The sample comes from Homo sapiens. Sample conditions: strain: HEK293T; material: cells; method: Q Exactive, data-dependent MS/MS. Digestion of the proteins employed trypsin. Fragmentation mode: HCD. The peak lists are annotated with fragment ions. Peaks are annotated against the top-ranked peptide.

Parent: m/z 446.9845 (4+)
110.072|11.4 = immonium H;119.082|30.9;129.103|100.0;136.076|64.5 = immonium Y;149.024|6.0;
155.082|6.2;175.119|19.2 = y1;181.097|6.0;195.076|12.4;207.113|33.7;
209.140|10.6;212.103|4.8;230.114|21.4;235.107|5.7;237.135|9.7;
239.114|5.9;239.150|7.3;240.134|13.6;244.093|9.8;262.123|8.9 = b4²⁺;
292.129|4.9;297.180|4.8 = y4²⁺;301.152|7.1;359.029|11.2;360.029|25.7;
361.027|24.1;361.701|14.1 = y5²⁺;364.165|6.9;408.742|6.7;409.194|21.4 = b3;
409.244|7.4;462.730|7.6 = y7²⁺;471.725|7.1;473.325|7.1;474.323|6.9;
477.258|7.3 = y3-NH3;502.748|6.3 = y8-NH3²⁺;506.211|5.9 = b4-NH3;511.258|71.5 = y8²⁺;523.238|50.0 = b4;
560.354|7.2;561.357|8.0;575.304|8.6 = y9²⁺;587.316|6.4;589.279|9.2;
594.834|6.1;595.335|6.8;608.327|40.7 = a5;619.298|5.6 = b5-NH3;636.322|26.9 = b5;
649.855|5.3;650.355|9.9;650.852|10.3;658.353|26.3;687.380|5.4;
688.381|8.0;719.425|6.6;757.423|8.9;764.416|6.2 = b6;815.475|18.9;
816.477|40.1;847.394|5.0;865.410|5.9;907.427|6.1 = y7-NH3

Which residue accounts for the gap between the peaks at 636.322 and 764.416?
Observed 128.094, residue mass 128.095, matched to lysine (K).

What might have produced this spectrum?
RHDNIKPSDEVYRR (prob. 0.99)

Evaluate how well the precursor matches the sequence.
Computed m/z 446.9842, giving +0.6 ppm error.